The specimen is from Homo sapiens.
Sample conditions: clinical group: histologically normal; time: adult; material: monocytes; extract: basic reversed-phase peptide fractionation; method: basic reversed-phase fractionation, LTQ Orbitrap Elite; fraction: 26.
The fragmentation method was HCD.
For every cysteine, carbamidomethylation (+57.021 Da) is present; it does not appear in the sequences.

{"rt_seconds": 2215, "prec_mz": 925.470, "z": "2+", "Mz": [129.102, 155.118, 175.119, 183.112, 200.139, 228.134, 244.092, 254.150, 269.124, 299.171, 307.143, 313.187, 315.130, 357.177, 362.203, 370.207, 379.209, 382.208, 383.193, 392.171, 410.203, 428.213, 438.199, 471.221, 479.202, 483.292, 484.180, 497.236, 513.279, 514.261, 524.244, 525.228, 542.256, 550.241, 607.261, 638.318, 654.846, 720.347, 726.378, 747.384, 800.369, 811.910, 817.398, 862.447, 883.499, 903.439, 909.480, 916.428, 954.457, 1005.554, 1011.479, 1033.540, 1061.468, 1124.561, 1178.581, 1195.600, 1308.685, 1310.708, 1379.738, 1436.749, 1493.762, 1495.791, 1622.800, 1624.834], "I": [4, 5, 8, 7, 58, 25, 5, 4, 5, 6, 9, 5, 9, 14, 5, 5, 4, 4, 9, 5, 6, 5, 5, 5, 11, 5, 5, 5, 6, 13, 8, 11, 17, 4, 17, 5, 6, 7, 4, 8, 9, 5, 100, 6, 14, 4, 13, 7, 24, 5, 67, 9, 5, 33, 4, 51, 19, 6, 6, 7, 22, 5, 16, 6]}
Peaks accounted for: y1 at 175.119; a2 at 200.139; b2 at 228.134; internal EGG at 244.092; internal GGAI at 299.171; internal GAIA at 313.187; internal EGGA at 315.130; b3 at 357.177; internal ALGH at 379.209; y3 at 392.171; b5 at 471.221; y4 at 479.202; y10-H2O 2+ at 497.236; a6 at 514.261; b6-H2O at 524.244; b6-NH3 at 525.228; b6 at 542.256; y5 at 550.241; y6 at 607.261; b7-NH3 at 638.318; y13 2+ at 654.846; y7 at 720.347; b8 at 726.378; y16 2+ at 747.384; y8-NH3 at 800.369; y17 2+ at 811.910; y8 at 817.398; y9 at 954.457; a11 at 1005.554; y10 at 1011.479; b11 at 1033.540; y11 at 1124.561; y12-NH3 at 1178.581; y12 at 1195.600; y13 at 1308.685; y15 at 1436.749; y16 at 1493.762; y17 at 1622.800
Suggested sequence: NIEGGAIALGHPLGASGCR, probability 99%
Modifications: only the fixed ones
Calculated mass: 1848.9265 Da
Explained intensity: 80%
Species: Homo sapiens